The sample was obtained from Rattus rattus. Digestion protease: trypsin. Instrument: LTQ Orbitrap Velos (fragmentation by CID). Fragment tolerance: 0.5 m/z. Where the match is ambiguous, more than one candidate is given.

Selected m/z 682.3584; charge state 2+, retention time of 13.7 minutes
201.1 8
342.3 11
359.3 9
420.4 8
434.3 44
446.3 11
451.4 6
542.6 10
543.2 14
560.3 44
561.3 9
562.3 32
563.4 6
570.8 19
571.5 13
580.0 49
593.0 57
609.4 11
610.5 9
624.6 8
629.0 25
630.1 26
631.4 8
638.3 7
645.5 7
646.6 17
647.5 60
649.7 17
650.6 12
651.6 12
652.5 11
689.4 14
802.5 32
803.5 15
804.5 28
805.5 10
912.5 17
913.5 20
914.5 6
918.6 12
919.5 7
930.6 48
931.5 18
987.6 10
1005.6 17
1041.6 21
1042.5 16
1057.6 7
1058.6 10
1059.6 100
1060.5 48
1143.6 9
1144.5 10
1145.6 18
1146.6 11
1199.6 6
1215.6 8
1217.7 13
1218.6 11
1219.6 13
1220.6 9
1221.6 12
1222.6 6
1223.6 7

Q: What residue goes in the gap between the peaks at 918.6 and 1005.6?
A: The spacing comes out at 87.0. That corresponds to serine (S), residue mass 87.0.

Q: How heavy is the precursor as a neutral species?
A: Applying (m/z − 1.00728) × 2 yields 1362.702 Da.

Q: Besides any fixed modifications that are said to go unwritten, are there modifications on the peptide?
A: Yes, specifically an iTRAQ 8-plex tag on the N-terminus.

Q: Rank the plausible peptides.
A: [iTRAQ8plex]-EQLENSPSR
Confidence in the match: near certain, 99%
Runners-up: none in contention

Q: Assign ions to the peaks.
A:
y3 359.3
y4 446.3
y5 560.3
y6 689.4
y7 802.5
y8 930.6
b1 434.3
b2 562.3
b4 804.5
b5 918.6
b6 1005.6
y3-NH3 342.3
y8-H2O 912.5
y8-NH3 913.5
b6-H2O 987.6
a3 647.5
y5 13C 561.3
b2 13C 563.4
y7 13C 803.5
b4 13C 805.5
y8-NH3 13C 914.5
b5 13C 919.5
y8 13C 931.5